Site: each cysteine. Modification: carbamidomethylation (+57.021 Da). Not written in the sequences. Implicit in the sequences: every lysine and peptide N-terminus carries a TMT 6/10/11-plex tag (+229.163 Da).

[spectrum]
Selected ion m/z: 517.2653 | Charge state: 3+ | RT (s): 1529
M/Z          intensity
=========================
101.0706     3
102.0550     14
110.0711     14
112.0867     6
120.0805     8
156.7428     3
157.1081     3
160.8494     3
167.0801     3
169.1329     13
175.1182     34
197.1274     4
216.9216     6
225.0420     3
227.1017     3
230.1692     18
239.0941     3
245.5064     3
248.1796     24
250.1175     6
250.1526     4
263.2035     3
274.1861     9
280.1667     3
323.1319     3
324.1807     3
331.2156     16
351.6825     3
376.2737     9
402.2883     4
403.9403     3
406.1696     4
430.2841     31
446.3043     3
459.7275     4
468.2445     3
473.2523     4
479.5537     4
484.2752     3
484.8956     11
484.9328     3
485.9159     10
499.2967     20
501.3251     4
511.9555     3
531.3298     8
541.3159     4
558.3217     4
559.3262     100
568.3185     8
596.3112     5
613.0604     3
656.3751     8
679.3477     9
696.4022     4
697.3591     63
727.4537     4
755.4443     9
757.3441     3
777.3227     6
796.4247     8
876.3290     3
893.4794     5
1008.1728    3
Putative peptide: TVEPVES[Phospho]PQVR
Chance of being right: 99%
Formula: C61[13C]4H110N16[15N]O24P; Calculated mass: 1548.7752 Da; Precursor mass error: -0.7 ppm; Intensity explained: 68%; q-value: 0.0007; Protein's organism: Danio rerio; Observed mass: 1548.774 Da; Residues the ladder does not order: E6-S7, P8-Q9
Fragment annotation: 175.12 [y1], 274.19 [y2], 499.30 [y4], 250.15 [y4 2+], 331.22 [b1], 430.28 [b2], 559.33 [b3], 656.38 [b4], 755.44 [b5], 157.11 [y1-H2O], 568.32 [y5-H3PO4], 697.36 [y6-H3PO4], 777.32 [y6-H2O], 796.42 [y7-H3PO4], 893.48 [y8-H3PO4], 541.32 [b3-H2O], 402.29 [a2], 531.33 [a3], 727.45 [a5], 169.13 [internal PV-CO], 197.13 [internal PV], 227.10 [internal EP], 101.07 [imm Q], 102.06 [imm E], 112.09 [imm R-NH3], 230.17 [whole tag]

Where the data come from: The sample comes from Danio rerio. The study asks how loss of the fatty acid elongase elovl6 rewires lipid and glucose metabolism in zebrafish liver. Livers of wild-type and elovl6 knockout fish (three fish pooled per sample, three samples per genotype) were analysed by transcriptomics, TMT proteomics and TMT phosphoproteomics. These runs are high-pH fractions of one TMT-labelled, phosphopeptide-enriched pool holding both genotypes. Experimental condition: material: liver; extract: IMAC phosphopeptide enrichment; tmt mix: wild type and elovl6 knockout livers. Proteolytic enzyme: trypsin. The instrument in this experiment was Q Exactive Plus; ions were fragmented by HCD.